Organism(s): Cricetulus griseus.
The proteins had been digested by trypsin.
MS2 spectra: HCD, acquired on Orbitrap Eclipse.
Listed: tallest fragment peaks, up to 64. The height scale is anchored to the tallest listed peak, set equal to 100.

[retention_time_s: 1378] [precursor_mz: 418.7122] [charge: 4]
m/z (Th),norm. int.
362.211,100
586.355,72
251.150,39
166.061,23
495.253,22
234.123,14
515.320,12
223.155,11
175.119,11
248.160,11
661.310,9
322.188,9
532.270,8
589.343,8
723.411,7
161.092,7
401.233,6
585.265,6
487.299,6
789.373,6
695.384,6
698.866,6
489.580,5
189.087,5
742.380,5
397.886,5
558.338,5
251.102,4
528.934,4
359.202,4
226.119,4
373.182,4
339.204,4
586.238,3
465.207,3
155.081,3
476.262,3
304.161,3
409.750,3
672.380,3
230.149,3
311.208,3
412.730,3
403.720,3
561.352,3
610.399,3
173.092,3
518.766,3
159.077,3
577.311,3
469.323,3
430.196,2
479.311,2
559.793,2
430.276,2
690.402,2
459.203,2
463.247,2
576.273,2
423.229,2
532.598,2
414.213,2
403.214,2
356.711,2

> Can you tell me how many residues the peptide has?
Peptide length = 14 residues.

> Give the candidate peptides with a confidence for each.
STSERPPKQEDLER
P(correct): 0.99
Could also be: none in contention

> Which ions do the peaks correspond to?
ion	m/z
a2	161.092
y1	175.119
b2	189.087
y2	304.161
prec-H2O++++	414.213
y10+++	423.229
y12+++	495.253
y13+++	528.934
y4	532.270
y5	661.310
y11++	698.866
y12++	742.380
y6	789.373
Probably co-isolated: IHAGPITK (2+, m/z 418.75): y2 248.160, b2 251.150, b3 322.188, b5 476.262, y5 515.320, y6 586.355, b6 589.343, y7 723.411